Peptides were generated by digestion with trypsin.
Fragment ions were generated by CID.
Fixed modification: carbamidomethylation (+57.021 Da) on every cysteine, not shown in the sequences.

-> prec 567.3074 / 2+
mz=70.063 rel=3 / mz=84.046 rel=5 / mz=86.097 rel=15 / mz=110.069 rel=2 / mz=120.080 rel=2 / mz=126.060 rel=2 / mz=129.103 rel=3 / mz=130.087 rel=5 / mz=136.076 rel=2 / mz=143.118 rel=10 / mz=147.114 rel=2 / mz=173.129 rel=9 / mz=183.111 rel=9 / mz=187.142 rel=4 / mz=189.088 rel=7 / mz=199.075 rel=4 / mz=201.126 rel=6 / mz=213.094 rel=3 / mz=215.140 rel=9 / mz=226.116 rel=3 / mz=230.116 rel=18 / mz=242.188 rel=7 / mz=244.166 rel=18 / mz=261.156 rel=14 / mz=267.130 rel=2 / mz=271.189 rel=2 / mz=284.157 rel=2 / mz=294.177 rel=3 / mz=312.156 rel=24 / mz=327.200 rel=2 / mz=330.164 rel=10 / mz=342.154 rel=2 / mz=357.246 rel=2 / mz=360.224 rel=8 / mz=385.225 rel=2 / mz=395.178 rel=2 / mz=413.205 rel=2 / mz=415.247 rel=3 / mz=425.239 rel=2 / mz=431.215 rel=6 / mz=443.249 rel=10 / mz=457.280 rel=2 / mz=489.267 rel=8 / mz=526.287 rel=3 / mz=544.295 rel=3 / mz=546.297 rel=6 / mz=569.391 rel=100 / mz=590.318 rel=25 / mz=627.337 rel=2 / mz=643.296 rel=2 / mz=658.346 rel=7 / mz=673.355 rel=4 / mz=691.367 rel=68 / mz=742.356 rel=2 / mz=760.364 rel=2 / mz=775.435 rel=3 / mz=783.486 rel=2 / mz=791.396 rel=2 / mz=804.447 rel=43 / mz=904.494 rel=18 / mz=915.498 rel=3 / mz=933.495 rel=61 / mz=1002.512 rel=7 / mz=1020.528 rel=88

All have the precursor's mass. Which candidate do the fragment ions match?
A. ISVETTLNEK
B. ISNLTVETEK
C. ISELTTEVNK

ISELTTEVNK, option C.

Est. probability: 0.99
Peaks accounted for: [(1020.53, "y9"), (691.37, "y6"), (933.50, "y8"), (804.45, "y7"), (590.32, "y5"), (312.16, "b3-H2O"), (86.10, "Imm-L/I"), (261.16, "y2"), (443.25, "b4"), (330.16, "b3"), (173.13, "a2"), (215.14, "internal LT"), (183.11, "b2-H2O"), (489.27, "y4"), (360.22, "y3"), (1002.51, "y9-H2O"), (201.13, "b2"), (431.22, "internal SELT"), (130.09, "y1-NH3"), (84.05, "Imm-E-H2O"), (673.36, "y6-H2O"), (129.10, "y1-H2O"), (526.29, "b5-H2O"), (544.30, "b5"), (425.24, "b4-H2O"), (147.11, "y1"), (627.34, "b6-H2O")]